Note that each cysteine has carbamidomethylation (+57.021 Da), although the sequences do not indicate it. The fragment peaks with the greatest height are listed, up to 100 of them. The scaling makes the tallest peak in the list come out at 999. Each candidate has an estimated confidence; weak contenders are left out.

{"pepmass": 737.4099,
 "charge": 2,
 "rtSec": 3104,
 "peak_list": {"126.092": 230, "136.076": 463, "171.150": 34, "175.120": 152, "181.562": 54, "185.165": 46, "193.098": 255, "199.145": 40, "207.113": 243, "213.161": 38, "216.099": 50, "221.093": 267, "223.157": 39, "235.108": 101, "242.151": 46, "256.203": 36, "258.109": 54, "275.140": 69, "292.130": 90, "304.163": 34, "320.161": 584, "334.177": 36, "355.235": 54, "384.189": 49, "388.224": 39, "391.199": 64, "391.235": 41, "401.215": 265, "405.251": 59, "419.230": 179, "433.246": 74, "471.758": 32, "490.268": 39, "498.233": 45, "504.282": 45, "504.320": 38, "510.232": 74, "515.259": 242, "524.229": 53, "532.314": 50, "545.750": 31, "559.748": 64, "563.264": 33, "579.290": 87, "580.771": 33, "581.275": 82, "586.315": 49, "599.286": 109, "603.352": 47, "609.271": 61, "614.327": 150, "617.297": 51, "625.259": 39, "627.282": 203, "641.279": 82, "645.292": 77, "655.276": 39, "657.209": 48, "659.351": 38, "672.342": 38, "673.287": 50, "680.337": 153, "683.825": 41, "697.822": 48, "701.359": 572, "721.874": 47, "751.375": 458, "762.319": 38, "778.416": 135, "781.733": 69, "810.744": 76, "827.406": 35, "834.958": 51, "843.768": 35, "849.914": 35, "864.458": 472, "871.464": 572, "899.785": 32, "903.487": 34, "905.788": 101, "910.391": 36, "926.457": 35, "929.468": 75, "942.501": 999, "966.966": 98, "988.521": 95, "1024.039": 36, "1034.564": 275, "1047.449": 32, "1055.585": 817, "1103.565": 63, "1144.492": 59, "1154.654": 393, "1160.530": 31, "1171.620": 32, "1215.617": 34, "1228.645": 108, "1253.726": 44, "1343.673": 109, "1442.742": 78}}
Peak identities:
- 175.120: y1
- 304.163: y2
- 401.215: y3
- 515.259: y4
- 614.327: y5
- 701.359: y6
- 871.464: y7
- 942.501: y8
- 471.758: y8(2+)
- 1055.585: y9
- 1154.654: y10
- 1253.726: y11
- 221.093: b2
- 320.161: b3
- 419.230: b4
- 532.314: b5
- 603.352: b6
- 384.189: y3-NH3
- 498.233: y4-NH3
- 193.098: a2
- 391.235: a4
- 504.320: a5
- 171.150: int. VV-CO
- 185.165: int. VL-CO
- 199.145: int. VV
- 213.161: int. VL
- 242.151: int. AK[Acetyl]
- 355.235: int. LAK[Acetyl]
- 126.092: immonium K(ac)-NH3
- 136.076: immonium Y
Potential peptides:
* GYVVLAK[Acetyl]SVNPER, 99%
PTMs: acetylation on K7 | Error: +4.4 ppm | Share of listed intensity explained: 55% | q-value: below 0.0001 | Source protein: Aldehyde reductase YPR1 (YPR1, Q12458)

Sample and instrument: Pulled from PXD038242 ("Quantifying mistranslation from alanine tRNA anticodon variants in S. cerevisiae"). Organism of origin: Saccharomyces cerevisiae. Conditions of this sample: material: cells; medium: medium lacking leucine and uracil. The peptides result from digestion with trypsin. Spectra from Orbitrap Eclipse, fragmentation method HCD.